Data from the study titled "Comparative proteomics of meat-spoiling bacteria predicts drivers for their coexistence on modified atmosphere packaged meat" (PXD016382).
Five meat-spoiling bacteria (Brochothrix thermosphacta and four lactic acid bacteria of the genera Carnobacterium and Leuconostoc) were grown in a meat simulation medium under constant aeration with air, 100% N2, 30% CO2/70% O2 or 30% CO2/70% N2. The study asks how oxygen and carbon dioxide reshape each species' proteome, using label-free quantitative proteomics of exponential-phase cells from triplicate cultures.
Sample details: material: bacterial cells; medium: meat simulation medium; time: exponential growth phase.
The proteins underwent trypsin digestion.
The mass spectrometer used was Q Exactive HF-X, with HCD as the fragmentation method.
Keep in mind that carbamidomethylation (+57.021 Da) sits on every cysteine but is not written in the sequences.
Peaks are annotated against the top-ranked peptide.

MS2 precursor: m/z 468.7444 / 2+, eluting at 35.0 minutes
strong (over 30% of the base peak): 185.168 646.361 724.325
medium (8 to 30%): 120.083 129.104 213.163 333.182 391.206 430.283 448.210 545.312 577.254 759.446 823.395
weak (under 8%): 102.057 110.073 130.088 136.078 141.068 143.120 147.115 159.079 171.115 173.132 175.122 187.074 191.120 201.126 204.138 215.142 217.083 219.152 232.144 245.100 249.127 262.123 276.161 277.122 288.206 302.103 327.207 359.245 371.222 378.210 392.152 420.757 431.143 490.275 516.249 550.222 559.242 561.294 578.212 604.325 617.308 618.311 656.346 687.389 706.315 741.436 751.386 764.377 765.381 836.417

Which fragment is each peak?
147.115 y1 +K, 276.161 y2 +E, 333.182 y3 +G, 448.210 y4 +D, 577.254 y5 +E, 724.325 y6 +F, 823.395 y7 +V, 213.163 b2 +IV, 129.104 y1-18, 130.088 y1-17, 559.242 y5-18, 706.315 y6-18, 185.168 a2, 249.127 int(FE-28), 277.122 int(FE), 302.103 int(EDG), 392.152 int(FED), 102.057 immonium E, 120.083 immonium F

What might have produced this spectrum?
  IVFEDGEK - 99%
Probable co-eluting peptide: ADFNVPM(ox)K, 2+, precursor 469.23. Ions: 187.074 b2, 391.206 y3, 490.275 y4, 604.325 y5, 751.386 y6